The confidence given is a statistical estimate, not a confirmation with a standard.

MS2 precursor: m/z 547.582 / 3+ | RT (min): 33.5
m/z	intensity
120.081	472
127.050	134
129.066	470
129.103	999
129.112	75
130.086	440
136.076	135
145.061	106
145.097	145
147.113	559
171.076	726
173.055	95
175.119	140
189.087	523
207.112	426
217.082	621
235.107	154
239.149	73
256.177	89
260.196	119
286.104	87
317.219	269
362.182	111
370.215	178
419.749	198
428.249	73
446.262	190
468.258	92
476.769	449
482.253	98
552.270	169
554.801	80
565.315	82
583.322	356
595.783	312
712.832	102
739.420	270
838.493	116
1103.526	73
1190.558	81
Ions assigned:
- 120.081: Imm-F
- 129.103: y1-H2O
- 129.112: Imm-R
- 130.086: y1-NH3
- 147.113: y1
- 189.087: a2
- 207.112: SF-CO internal
- 217.082: b2
- 235.107: SF internal
- 256.177: VR internal
- 260.196: y2
- 286.104: b3-H2O
- 317.219: y3
- 370.215: y6^2
- 419.749: y7^2
- 428.249: y4-H2O
- 446.262: y4
- 468.258: y8-NH3^2
- 476.769: y8^2
- 552.270: y9^2
- 565.315: y5-H2O
- 583.322: y5
- 595.783: y10^2
- 712.832: y12^2
- 739.420: y6
- 838.493: y7
- 1103.526: y9
- 1190.558: y10
Suggested sequence: TDSFSC(triox)NVRHEGLK - probable
PTMs: trioxidation on C6; Chemical formula: C66H105N21O26S; Cleavages seen: 11 of 13; Precursor neutral mass: 1639.724 Da; Order taken from the database: T1-D2, S3-F4

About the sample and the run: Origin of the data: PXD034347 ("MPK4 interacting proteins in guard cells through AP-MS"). The sample comes from Arabidopsis thaliana. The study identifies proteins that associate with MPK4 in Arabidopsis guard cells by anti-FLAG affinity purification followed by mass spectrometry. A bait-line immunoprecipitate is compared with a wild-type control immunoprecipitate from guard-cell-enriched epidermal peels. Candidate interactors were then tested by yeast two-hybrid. 500 epidermal peels ground in buffer; anti-FLAG bead immunoprecipitation with 3xFLAG peptide elution; SDS-PAGE, in-gel trypsin digestion, ZipTip desalting; nanoLC C18 (180 min gradient) on Q Exactive Plus, DDA top10 HCD. Sample conditions: treatment: bait: anti-FLAG immunoprecipitation; extract: anti-FLAG immunoprecipitate. Digest: trypsin. Fragment ions were generated by HCD.